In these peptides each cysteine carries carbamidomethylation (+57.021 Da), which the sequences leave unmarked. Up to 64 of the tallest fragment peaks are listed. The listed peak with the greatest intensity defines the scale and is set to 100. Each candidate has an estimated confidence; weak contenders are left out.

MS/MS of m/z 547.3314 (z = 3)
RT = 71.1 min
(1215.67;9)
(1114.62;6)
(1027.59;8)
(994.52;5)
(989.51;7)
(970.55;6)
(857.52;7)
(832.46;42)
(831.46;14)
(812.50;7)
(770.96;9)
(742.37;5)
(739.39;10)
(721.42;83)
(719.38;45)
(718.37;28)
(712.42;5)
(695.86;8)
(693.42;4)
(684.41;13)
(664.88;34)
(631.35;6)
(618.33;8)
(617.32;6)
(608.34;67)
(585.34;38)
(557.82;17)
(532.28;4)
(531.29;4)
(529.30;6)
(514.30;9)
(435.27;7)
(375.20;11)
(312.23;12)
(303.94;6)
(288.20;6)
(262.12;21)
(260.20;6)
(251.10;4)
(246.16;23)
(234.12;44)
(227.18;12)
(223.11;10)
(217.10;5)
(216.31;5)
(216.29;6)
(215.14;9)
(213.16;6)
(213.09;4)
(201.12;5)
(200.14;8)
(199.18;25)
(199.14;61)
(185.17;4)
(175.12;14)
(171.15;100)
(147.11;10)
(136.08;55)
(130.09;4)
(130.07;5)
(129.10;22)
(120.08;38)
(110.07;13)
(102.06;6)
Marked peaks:
102.06: immonium E
171.15: a2
175.12: y1
185.17: int. VL-CO
199.14: b2
199.18: int. LI-CO
213.16: int. VL
215.14: int. IT
227.18: int. LI
246.16: y2
312.23: b3
375.20: y3
514.30: y10²⁺
557.82: y11²⁺
585.34: y5
608.34: y12²⁺
664.88: y13²⁺
684.41: y6
712.42: y14-H2O²⁺
721.42: y14²⁺
770.96: y15²⁺
812.50: y7
1027.59: y10
1114.62: y11
1215.67: y12
Call: VVLITSGGTKVPLEAR, confident
Formula: C73H130N20O22
Precursor mass error: +3.4 ppm
Backbone bonds with an ion: 12 of 15
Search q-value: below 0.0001
Species: Mus musculus
Precursor neutral mass: 1638.972 Da

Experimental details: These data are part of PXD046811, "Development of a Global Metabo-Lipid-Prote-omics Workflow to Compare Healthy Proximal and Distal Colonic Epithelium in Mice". Taxonomy: Mus musculus. The sample: genotype: wild type; health: healthy. Digestion was done with trypsin. MS/MS on Q Exactive HF-X, fragmentation by HCD.